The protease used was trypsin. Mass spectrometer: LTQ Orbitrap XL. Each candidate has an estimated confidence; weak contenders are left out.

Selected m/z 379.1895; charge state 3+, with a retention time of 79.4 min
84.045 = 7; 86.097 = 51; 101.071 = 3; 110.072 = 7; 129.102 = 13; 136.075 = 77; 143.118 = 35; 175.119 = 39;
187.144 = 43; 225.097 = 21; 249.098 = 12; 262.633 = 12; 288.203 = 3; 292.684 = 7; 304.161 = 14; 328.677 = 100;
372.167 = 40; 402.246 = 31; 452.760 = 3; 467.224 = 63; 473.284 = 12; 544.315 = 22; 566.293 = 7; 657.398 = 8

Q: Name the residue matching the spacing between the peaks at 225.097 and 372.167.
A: They sit 147.070 apart, and that matches phenylalanine (F) (residue mass 147.068).

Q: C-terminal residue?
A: Arginine (R).

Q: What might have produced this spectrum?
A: SHFPTVYER - confident, 99%

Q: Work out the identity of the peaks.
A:
175.119 y1
304.161 y2
467.224 y3
566.293 y4
225.097 b2
372.167 b3
84.045 immonium E-H2O
110.072 immonium H
136.075 immonium Y